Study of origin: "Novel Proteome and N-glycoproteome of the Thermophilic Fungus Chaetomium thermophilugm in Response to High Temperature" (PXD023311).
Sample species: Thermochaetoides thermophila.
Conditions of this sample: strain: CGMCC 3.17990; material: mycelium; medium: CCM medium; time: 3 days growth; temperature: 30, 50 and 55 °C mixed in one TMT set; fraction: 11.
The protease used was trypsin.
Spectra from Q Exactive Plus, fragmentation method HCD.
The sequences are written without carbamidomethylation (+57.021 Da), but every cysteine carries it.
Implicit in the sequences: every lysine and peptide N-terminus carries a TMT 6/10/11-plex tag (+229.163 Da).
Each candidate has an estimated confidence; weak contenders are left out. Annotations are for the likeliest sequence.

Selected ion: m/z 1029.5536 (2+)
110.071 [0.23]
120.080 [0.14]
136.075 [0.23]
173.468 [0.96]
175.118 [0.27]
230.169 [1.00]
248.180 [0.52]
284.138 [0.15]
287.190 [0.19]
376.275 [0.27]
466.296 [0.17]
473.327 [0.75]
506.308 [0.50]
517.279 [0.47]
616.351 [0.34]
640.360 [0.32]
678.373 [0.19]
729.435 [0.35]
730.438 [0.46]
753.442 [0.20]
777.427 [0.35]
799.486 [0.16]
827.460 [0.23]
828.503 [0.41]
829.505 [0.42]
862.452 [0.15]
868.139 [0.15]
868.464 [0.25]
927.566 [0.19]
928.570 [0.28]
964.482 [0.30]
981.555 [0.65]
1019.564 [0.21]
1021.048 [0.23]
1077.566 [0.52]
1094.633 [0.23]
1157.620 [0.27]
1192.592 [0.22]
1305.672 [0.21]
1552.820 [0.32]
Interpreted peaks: 175.12 [y1 +R] | 506.31 [y4 +IAF] | 964.48 [y10] | 1077.57 [y11 +I] | 1192.59 [y12 +D] | 1305.67 [y13 +L] | 287.19 [b1 +G] | 640.36 [b4 +PQQ] | 753.44 [b5 +I] | 981.56 [b7 +LD] | 1094.63 [b8 +I] | 1552.82 [b14] | 1021.05 [parent-17^2] | 120.08 [Imm-F] | 230.17 [intact tag]
Top candidate: GPQQILDIAGGTGDIAFR (prob. 90%)
Formula: C88[13C]4H149N24[15N]O28
Monoisotopic mass: 2057.1108 Da
Share of listed intensity explained: 40%
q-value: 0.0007